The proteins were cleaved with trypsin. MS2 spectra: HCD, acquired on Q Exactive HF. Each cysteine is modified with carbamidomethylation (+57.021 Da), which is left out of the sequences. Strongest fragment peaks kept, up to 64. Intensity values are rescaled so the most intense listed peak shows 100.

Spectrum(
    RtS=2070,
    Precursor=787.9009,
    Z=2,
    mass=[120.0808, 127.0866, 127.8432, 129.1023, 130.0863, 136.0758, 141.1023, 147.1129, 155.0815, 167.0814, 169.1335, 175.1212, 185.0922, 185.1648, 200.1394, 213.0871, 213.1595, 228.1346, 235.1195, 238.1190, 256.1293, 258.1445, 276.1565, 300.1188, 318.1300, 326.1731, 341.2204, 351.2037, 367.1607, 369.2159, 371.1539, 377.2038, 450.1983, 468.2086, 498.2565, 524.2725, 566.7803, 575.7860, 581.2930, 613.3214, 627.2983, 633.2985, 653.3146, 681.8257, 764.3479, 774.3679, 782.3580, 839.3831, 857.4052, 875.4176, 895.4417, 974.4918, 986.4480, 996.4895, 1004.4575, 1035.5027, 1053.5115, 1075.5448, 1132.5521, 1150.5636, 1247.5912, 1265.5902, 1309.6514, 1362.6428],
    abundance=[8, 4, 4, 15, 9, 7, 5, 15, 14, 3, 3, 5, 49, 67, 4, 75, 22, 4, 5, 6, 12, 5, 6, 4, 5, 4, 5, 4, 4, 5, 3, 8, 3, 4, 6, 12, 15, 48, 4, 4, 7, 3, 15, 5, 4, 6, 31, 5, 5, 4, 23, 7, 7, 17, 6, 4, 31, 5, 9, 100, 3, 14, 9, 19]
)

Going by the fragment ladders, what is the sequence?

Given a precursor m/z of 787.9009 and a charge of 2+, the neutral mass equals 1573.787 Da.

y ladder (C-terminus first), start = water + proton (19.018):
y1 147.1129: +128.0951 = K
y2 276.1565: +129.0436 = E
y3 377.2038: +101.0473 = T
y4 524.2725: +147.0687 = F
y5 653.3146: +129.0421 = E
y6 782.3580: +129.0434 = E
y7 895.4417: +113.0837 = L/I
y8 996.4895: +101.0478 = T
y9 1053.5115: +57.0220 = G
y10 1150.5636: +97.0521 = P
y11 1265.5902: +115.0266 = D
y12 1362.6428: +97.0526 = P
Last y -> MH+ (whole peptide): 212.15 = a gap that may be L/I + V (this step gives no order)

Together the steps give {212.15}PDPGTLEEFTEK, with each open stretch written as its mass. Leu and Ile weigh the same, so both are written L.

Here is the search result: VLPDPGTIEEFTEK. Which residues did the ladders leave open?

- VL: calculated 212.152, observed 212.15
Whole peptide: calculated 1573.788 Da, measured 1573.787.

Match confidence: high
Annotation: [(120.0808, "imm(F)"), (127.0866, "int PG-CO"), (129.1023, "y1-H2O"), (130.0863, "y1-NH3"), (147.1129, "y1"), (155.0815, "int PG"), (185.0922, "int PD-CO"), (185.1648, "a2"), (213.0871, "int PD"), (213.1595, "b2"), (238.1190, "int PGT-H2O"), (256.1293, "int PGT"), (258.1445, "y2-H2O"), (276.1565, "y2"), (326.1731, "int LPD"), (367.1607, "int PDPG"), (369.2159, "int PGTI"), (371.1539, "int DPGT"), (377.2038, "y3"), (468.2086, "int PDPGT"), (498.2565, "int PGTIE"), (524.2725, "y4"), (566.7803, "y10-H2O(2+)"), (575.7860, "y10(2+)"), (581.2930, "int PDPGTI"), (627.2983, "int PGTIEE"), (633.2985, "y11(2+)"), (653.3146, "y5"), (681.8257, "y12(2+)"), (764.3479, "y6-H2O"), (782.3580, "y6"), (895.4417, "y7"), (996.4895, "y8"), (1035.5027, "y9-H2O"), (1053.5115, "y9"), (1132.5521, "y10-H2O"), (1150.5636, "y10"), (1247.5912, "y11-H2O"), (1265.5902, "y11"), (1362.6428, "y12")]